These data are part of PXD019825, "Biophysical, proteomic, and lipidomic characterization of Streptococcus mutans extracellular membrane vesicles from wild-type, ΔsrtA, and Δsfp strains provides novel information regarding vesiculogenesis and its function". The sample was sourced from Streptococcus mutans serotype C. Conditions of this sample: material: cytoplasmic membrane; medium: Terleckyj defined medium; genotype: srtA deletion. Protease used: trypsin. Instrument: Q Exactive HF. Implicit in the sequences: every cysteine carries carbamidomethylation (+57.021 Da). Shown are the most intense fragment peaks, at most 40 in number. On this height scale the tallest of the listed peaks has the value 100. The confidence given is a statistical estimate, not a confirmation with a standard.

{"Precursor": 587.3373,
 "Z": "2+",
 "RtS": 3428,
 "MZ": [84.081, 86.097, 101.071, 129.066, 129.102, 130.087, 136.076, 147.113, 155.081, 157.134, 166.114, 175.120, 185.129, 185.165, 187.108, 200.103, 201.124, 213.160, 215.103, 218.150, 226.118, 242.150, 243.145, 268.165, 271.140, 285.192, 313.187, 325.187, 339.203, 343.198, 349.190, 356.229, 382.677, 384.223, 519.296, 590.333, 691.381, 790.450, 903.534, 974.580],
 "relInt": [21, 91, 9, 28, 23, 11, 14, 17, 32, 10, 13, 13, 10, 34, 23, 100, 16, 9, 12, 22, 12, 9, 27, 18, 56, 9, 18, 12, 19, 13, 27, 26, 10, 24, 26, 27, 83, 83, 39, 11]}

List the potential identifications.
AGAALVTAGLMAK, 0.99

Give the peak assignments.
imm(K-NH3) 84.081
imm(L/I) 86.097
a2 101.071
b2 129.066
y1-H2O 129.102
y1-NH3 130.087
y1 147.113
int(AL-CO) 157.134
int(AL) 185.129
int(LV-CO) 185.165
b3 200.103
y2-NH3 201.124
int(LV) 213.160
y2 218.150
int(AGL) 242.150
a4 243.145
b4 271.140
int(GAAL) 313.187
int(TAGL) 343.198
y3 349.190
a5 356.229
b5 384.223
y5 519.296
y6 590.333
y7 691.381
y8 790.450
y9 903.534
y10 974.580

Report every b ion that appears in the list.
b2, b3, b4 and b5.

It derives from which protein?
UDP-N-acetylglucosamine 1-carboxyvinyltransferase 2 (murA2, Q8DT24), residues 373 to 385.